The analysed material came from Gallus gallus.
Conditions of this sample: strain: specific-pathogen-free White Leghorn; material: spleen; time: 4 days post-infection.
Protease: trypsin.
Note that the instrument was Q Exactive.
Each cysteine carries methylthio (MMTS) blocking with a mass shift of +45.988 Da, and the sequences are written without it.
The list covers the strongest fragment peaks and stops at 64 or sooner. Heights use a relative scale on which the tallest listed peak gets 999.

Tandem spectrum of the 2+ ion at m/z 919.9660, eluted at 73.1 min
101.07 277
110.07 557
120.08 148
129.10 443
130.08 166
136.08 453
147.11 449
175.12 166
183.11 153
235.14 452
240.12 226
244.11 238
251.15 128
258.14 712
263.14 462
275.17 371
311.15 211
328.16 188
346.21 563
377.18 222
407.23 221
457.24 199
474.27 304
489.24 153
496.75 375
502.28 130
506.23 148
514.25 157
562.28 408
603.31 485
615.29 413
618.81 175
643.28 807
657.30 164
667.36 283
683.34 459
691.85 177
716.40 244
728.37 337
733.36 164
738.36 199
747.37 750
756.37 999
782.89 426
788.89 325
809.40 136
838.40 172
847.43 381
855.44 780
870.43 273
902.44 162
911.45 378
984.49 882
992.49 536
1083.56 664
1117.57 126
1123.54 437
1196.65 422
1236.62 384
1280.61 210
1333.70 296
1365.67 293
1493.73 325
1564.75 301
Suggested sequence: VYNEHLVHMIEQAQK
Probability correct: 99%
Modified residues: none
Elemental formula: C81H127N23O24S
Mass error: +1.6 ppm
Backbone bonds with an ion: 14 of 14
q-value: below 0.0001
Protein: Pre-mRNA-splicing factor SPF27 (BCAS2, A0A8V1A7U7)
Location: 227-241
Observed mass: 1837.917 Da
Interpreted peaks:
ion	m/z
y1 +K	147.11
y2 +Q	275.17
y3 +A	346.21
y4 +Q	474.27
y5 +E	603.31
y6 +I	716.40
y7 +M	847.43
y8 +H	984.49
y9 +V	1083.56
y10 +L	1196.65
y11 +H	1333.70
y11^2	667.36
y13^2 +NE	788.89
y14^2 +Y	870.43
b2 +VY	263.14
b3 +N	377.18
b4 +E	506.23
b5 +H	643.28
b6 +L	756.37
b7 +V	855.44
b8 +H	992.49
b8^2	496.75
b9 +M	1123.54
b9^2	562.28
b10 +I	1236.62
b10^2	618.81
b11 +E	1365.67
b11^2	683.34
b12 +Q	1493.73
b12^2	747.37
b13 +A	1564.75
b13^2	782.89
y2-NH3	258.14
y4-NH3	457.24
b6-H2O	738.36
a2	235.14
a5	615.29
a6	728.37
precursor-NH3^2	911.45
HL internal	251.15
QAQ internal	328.16
imm(Q)	101.07
imm(H)	110.07
imm(Y)	136.08